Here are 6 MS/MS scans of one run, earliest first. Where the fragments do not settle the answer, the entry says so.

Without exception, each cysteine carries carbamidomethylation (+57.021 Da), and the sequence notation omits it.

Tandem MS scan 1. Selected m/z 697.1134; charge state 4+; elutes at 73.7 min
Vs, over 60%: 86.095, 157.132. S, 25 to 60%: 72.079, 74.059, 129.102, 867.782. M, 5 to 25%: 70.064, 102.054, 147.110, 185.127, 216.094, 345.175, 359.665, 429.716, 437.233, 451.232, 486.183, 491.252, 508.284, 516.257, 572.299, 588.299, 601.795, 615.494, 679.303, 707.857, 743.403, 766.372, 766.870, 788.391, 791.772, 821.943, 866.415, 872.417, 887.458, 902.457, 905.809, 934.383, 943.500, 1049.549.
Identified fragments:
147.110: y1+ +K
74.059: y1++
491.252: y5+
588.299: y6+ +P
345.175: y7++ +T
821.943: y16++
867.782: y24+++
185.127: b2+ +AL
451.232: b8++
572.299: b10++ +LE
707.857: b13++ +GTL
129.102: y1-H2O+
157.132: a2+
70.064: imm P
72.079: imm V
86.095: imm L/I
102.054: imm E
Top hit: ALN(deam)DHHVLLEGTLLKPNMVTPGSEAK (toss-up)

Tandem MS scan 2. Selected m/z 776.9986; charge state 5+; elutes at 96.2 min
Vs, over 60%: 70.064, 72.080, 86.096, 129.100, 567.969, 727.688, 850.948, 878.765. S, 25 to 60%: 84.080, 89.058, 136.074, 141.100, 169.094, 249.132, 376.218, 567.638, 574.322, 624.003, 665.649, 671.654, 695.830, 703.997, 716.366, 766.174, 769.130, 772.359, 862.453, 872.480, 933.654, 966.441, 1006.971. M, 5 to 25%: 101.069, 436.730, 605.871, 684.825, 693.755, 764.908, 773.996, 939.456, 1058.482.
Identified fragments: -
Top hit: no reliable match

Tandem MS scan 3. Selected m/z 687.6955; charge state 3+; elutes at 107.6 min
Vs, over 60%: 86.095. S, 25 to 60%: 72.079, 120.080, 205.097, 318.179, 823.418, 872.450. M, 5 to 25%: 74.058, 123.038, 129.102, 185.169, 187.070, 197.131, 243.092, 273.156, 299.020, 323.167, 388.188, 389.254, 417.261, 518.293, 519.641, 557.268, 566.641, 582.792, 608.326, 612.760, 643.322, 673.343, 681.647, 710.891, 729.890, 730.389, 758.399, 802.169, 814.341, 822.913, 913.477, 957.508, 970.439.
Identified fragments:
913.477: y8+
673.343: y12++
729.890: y13++ +L
758.399: y14++ +G
822.913: y15++ +E
872.450: y16++ +V
957.508: y18++ +GI
205.097: b2+ +FG
318.179: b3+ +I
643.322: b12++
129.102: y1-H2O+
187.070: int EG
72.079: imm V
86.095: imm L/I
120.080: imm F
730.389: y13++ 13C
823.418: y15++ 13C
Top hit: FGIVEGLMTTVHS(fo)ITATQK (toss-up) / FGIVEGLMTTVHSITAT(fo)QK (long shot) / FGIVEGLMTTVHSIT(fo)ATQK (long shot)

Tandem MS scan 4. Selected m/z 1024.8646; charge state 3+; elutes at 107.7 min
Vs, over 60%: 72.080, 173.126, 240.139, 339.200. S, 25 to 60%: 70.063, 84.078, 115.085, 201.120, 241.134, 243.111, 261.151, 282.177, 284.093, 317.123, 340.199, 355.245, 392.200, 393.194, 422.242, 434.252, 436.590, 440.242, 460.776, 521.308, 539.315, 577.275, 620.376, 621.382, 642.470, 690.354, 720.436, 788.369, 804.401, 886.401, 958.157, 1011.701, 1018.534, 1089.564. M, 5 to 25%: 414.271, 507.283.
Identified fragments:
261.151: y2+ +NK
392.200: y3+ +M
577.275: y5+ +NA
690.354: y6+ +L
804.401: y7+ +N
1018.534: y9+ +TL
1089.564: y10+ +A
201.120: b2+ +TV
440.242: b5+ +PAA
539.315: b6+ +V
422.242: b5-H2O+
521.308: b6-H2O+
173.126: a2+
282.177: int PAI
317.123: int NAM
339.200: int VPAA
70.063: imm P
72.080: imm V
Top hit: TVPAAVPAIVFLSGGQSEEEATLNLNAMNK with an M+1 precursor (very likely)
Chemical formula: C134H219N35O45S

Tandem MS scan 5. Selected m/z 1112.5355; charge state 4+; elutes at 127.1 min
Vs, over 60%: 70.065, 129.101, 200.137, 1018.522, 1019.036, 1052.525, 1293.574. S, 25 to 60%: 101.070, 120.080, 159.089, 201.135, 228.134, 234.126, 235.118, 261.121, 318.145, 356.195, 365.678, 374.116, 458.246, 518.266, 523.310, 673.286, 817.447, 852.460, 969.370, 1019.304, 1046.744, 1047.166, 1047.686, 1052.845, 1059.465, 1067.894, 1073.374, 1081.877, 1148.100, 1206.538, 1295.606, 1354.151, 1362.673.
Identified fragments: -
Top hit: unknown

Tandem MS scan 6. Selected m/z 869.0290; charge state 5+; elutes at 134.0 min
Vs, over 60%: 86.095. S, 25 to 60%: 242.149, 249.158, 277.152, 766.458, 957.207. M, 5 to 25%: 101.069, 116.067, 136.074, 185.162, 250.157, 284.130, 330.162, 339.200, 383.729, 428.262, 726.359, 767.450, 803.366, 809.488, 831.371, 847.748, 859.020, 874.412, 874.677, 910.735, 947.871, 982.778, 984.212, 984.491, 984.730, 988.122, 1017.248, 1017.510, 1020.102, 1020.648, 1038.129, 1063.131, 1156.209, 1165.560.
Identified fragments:
428.262: y4+
766.458: y7+ +PLQ
383.729: y7++
1165.560: y30+++
277.152: b2+ +LY
874.412: b15-NH3++
249.158: a2+
242.149: int IQ
339.200: int PLQ
86.095: imm L/I
101.069: imm Q
136.074: imm Y
Top hit: LYIQTLDPADEDKFDFDILDTTTIWPEDLIPLQPVGR with a calcium ion in place of two protons (+37.947 Da) (unlocalised) (toss-up)

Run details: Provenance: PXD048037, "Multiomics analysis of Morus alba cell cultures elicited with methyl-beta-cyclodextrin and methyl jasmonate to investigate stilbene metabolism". The sample under study is from Morus alba. Morus alba cell suspension cultures were elicited with methyl-beta-cyclodextrin plus methyl jasmonate to study stilbene biosynthesis. Elicited and control cultures were sampled over a time course, and label-free proteomics was run at 24, 48 and 72 hours alongside RNA-seq used to reannotate the genome. Recorded for this sample: material: suspension culture cells; extract: total protein, phenol extraction, tryptic digest. Protease used: trypsin. Which instrument and fragmentation? 6550 iFunnel Q-TOF LC/MS and CID.